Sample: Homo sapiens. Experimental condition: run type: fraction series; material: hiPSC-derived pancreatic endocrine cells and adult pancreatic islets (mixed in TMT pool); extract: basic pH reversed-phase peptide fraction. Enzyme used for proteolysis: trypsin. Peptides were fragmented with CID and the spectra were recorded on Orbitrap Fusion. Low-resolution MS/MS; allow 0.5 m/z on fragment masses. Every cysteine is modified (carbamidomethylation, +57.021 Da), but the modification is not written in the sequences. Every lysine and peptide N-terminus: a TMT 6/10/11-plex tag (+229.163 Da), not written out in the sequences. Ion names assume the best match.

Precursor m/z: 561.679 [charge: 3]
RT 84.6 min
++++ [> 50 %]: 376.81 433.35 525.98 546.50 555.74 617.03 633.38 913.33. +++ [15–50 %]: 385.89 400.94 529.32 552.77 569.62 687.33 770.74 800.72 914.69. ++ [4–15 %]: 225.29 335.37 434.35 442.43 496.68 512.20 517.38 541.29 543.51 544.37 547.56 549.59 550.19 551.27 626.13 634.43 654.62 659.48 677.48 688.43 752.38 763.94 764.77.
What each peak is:
433.35,y2 +GK
546.50,y3 +L
633.38,y4 +S
770.74,y5 +H
385.89,y5²⁺
442.43,y6²⁺ +I
687.33,b5
800.72,b6 +L
400.94,b6²⁺
525.98,b8²⁺ +IH
569.62,b9²⁺ +S
626.13,b10²⁺ +L
654.62,b11²⁺ +G
529.32,y3-NH3
752.38,y5-H2O
617.03,b10-H2O²⁺
659.48,a5
555.74,p-H2O³⁺
434.35,y2+i
547.56,y3+i
634.43,y4+i
688.43,b5+i
Leading candidate: SSPSVLIHSLGK (confidence 0.99)
Share of listed intensity explained: 74%
Backbone bonds with an ion: 7 of 11
Taxon: Homo sapiens
Precursor neutral mass: 1682.015 Da